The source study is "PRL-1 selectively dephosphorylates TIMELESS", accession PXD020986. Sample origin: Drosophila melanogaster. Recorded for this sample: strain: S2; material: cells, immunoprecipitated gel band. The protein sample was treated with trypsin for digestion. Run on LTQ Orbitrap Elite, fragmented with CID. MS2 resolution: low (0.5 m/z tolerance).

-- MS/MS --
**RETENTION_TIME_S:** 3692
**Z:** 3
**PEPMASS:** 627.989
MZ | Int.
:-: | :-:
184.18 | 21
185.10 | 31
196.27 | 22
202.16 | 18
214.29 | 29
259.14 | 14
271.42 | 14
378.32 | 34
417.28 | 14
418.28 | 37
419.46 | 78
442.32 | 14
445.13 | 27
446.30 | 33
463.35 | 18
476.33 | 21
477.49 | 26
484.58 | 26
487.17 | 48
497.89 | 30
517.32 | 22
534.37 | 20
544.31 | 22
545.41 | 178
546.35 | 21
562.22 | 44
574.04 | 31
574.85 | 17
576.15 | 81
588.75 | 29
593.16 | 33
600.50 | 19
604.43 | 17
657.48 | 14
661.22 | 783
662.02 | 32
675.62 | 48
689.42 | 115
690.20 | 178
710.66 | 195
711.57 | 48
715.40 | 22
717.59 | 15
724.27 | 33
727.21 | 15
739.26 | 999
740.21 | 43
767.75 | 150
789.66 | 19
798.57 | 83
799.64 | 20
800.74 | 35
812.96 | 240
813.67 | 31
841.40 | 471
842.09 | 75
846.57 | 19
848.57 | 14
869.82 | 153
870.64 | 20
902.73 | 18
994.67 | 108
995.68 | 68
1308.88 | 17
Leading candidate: (cam)-SGGFGVIGRPVSYEPFR
ID confidence: 80%
Precursor neutral mass: 1880.945 Da
Fragment assignments: 419.46 = y3, 798.57 = y6, 994.67 = y8, 497.89 = y8^2, 576.15 = y9^2, 661.22 = y11^2, 710.66 = y12^2, 739.26 = y13^2, 841.40 = y15^2, 869.82 = y16^2, 463.35 = b5, 675.62 = b7, 445.13 = b9^2, 184.18 = b2-18, 545.41 = b6-17, 484.58 = b10-18^2, 546.35 = b6-17 iso1, 799.64 = y6 iso1, 995.68 = y8 iso1